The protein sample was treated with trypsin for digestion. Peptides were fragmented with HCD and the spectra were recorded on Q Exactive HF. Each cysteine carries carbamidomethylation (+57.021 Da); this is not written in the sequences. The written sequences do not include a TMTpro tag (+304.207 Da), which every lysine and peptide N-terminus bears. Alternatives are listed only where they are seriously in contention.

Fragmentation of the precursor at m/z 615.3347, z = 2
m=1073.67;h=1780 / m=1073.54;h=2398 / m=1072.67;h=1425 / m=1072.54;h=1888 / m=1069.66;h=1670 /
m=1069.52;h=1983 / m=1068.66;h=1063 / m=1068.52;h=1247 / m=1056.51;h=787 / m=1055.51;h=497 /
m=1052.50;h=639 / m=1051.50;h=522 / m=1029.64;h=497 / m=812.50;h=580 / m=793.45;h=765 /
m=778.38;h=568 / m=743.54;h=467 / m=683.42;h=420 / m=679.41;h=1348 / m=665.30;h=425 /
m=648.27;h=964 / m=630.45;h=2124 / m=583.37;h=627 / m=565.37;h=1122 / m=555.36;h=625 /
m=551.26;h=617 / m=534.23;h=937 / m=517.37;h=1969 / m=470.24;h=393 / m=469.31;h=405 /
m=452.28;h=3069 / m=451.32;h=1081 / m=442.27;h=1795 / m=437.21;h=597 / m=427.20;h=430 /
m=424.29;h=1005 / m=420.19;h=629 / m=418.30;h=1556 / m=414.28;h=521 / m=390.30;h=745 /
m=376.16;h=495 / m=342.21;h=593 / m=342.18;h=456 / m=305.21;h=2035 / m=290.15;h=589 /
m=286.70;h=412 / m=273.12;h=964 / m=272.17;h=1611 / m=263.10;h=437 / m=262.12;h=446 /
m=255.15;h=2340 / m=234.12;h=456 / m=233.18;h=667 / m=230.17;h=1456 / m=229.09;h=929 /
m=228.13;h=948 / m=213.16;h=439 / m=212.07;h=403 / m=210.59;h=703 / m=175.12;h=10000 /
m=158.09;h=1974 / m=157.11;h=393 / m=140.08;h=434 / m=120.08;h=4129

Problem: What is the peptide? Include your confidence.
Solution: FLNNFDR - 99%

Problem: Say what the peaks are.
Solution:
- F immonium, 120.08
- y(1)-H2O, 157.11
- y(1)-NH3, 158.09
- y(1), 175.12
- y(2)-NH3, 273.12
- y(2), 290.15
- tag ion, 305.21
- internal LNN, 342.18
- internal NNF, 376.16
- y(3)-NH3, 420.19
- a(1), 424.29
- y(3), 437.21
- b(1), 452.28
- y(4)-NH3, 534.23
- y(4), 551.26
- b(2), 565.37
- y(5)-NH3, 648.27
- y(5), 665.30
- b(3), 679.41
- y(6), 778.38
- b(4), 793.45

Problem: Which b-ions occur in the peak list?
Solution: b1, b2, b3 and b4.

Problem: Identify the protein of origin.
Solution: 1,4-alpha-glucan branching enzyme (Gbe1, A0A0G2JTB2), residues 604 to 610.

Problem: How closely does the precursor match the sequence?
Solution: Calculation gives m/z 615.3335, hence an error of +1.9 ppm.

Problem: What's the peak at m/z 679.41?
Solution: m/z: 679.41 | Ion: b(3) | Description: the first 3 residues (FLN), charge 1+